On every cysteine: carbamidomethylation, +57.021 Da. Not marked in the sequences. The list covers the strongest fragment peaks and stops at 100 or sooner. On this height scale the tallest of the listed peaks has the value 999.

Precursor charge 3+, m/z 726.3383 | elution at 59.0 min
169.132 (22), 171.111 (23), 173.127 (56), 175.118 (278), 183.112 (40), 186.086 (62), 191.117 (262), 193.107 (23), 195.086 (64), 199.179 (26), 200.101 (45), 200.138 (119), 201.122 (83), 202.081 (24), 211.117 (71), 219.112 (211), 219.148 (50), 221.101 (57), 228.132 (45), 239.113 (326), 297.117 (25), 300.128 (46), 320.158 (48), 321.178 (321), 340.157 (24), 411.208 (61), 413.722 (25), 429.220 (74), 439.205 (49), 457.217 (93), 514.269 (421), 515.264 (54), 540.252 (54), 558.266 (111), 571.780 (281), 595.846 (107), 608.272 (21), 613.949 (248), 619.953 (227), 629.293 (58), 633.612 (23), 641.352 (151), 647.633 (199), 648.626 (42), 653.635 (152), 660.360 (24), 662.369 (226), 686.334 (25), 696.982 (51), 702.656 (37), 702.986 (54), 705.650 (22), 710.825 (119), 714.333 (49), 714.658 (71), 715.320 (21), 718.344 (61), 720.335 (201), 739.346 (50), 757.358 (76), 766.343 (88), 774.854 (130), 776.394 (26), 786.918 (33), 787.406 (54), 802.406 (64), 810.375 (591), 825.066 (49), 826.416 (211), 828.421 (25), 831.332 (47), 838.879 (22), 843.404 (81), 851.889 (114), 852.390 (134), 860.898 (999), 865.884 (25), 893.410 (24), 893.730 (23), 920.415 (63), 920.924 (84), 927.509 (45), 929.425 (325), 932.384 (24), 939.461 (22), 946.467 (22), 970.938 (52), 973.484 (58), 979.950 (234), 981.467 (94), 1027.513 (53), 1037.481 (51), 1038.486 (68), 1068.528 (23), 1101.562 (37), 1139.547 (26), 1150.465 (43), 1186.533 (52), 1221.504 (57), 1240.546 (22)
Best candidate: AFTHTAQYDDAISDYFRR
Conf.: very high
Formula: C97H137N27O31
Mass error: -2.0 ppm
Intensity explained: 71%
Bonds covered: 14 of 17
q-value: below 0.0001
Source protein: Bifunctional purine biosynthesis protein ATIC (100116524, A0A7M7IVY6)
Position in protein: 179-196
Organism: Nasonia vitripennis
Observed mass: 2175.993 Da
Stretches of unproven order: S13-D14, Y15-R17
Matched peaks:
* 860.898 = y14++
* 810.375 = y13++
* 514.269 = y8++
* 239.113 = int. TH
* 929.425 = y15++
* 321.178 = y4++
* 571.780 = y9++
* 175.118 = y1
* 191.117 = a2
* 979.950 = y16++
* 619.953 = y15+++
* 219.112 = b2
* 720.335 = p-H2O+++
* 653.635 = y16+++
* 641.352 = y4
* 852.390 = y14-NH3++
* 774.854 = y12++
* 710.825 = y11++
* 851.889 = y14-H2O++
* 558.266 = b5
* 457.217 = b4
* 766.343 = y12-NH3++
* 920.924 = y15-NH3++
* 201.122 = int. IS
* 843.404 = y6
* 757.358 = b7
* 429.220 = a4
* 211.117 = int. TH-CO
* 920.415 = b8
* 629.293 = b6
* 1221.504 = b11
* 221.101 = int. TH-H2O
* 173.127 = int. IS-CO
* 540.252 = b5-H2O
* 702.986 = y17+++ iso1
* 1027.513 = y8
* 970.938 = y16-H2O++
* 739.346 = b7-H2O
* 439.205 = b4-H2O
* 320.158 = b3
* 200.101 = int. AQ
* 1150.465 = b10
* 183.112 = int. IS-H2O
* 702.656 = y17+++
* 340.157 = int. THT
* 1240.546 = y10-NH3
* 939.461 = y7-NH3

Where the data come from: Material from Nasonia vitripennis was analysed. Proteomic profiling of heads, legs and testes of Nasonia vitripennis males across four successive pupal stages (white, red-eyed white, bicolor, black nymph), with a focus on testis differentiation. Each tissue and stage was sampled as three independent pools of 64 wasps. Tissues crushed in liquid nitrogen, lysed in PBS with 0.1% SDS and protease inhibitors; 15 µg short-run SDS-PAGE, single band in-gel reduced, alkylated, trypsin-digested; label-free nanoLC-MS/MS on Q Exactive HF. Proteins were cut into peptides with trypsin. The experiment used Q Exactive HF as its mass spectrometer.